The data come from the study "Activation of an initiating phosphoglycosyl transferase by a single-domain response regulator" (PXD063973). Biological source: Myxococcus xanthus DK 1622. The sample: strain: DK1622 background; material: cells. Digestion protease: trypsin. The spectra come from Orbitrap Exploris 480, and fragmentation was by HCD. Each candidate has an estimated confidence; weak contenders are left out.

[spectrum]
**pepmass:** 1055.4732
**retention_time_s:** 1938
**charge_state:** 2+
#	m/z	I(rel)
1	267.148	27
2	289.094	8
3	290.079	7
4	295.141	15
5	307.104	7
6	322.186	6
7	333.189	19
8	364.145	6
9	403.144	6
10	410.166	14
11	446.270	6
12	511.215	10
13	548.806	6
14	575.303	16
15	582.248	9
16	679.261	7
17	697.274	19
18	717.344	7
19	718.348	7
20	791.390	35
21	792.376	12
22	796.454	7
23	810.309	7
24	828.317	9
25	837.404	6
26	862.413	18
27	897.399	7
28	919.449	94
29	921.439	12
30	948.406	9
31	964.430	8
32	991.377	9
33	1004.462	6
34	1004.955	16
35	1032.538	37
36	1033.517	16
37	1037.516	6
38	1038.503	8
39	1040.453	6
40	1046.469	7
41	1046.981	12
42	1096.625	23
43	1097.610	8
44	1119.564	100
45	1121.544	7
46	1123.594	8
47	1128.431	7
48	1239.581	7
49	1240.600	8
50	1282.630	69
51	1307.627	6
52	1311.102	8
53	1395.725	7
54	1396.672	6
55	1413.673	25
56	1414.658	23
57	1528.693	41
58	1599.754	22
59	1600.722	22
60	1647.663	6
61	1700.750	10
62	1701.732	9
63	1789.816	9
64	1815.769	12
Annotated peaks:
- 333.189: y3
- 446.270: y4
- 575.303: y5
- 791.390: y7
- 862.413: y8
- 919.449: y9
- 1032.538: y10
- 1119.564: y11
- 1282.630: y12
- 1413.673: y13
- 1528.693: y14
- 1599.754: y15
- 1700.750: y16
- 1815.769: y17
- 295.141: b2
- 410.166: b3
- 511.215: b4
- 582.248: b5
- 697.274: b6
- 828.317: b7
- 991.377: b8
- 679.261: b6-H2O
- 810.309: b7-H2O
- 267.148: a2
- 1046.469: precursor-H2O 2+
- 1046.981: precursor-NH3 2+
- 364.145: FDT internal
- 403.144: DTAD internal
Matches:
  FFDTADMYSLGASEEITGR: 99%
Mods: none
Formula: C92H136N22O33S
Calculated mass: 2108.9361 Da
Explained intensity: 67%
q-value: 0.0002
Protein: Oxidoreductase, aldo/keto reductase family (MXAN_4003, Q1D590)
Position in protein: 52-70
Protein's organism: Myxococcus xanthus
Measured neutral mass: 2108.932 Da
Termini: one end was not made by the enzyme
Residues whose order the peaks leave open: S13-E14, T17-R19